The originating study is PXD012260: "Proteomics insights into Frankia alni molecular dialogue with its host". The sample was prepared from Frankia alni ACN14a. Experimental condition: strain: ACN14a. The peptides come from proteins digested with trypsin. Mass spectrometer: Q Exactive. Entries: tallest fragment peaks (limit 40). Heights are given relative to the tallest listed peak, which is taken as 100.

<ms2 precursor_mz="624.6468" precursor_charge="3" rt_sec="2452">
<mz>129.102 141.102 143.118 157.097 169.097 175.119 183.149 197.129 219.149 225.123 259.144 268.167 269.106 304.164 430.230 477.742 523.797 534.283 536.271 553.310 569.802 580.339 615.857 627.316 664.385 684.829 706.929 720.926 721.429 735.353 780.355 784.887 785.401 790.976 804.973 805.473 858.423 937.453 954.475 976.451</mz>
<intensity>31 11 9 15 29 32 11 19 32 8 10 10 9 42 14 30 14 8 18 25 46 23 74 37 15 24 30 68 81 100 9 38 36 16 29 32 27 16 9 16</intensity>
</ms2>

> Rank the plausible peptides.
GVFVTDDALPGAGPERDR
Probability: 99%

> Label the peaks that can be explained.
a2	129.10
b2	157.10
y1	175.12
LPG internal	268.17
b3	304.16
y9^2+	477.74
y10^2+	534.28
y11^2+	569.80
y12^2+	627.32
y13^2+	684.83
y14^2+	735.35
y15^2+	784.89
y16^2+	858.42
y9-NH3	937.45
y9	954.48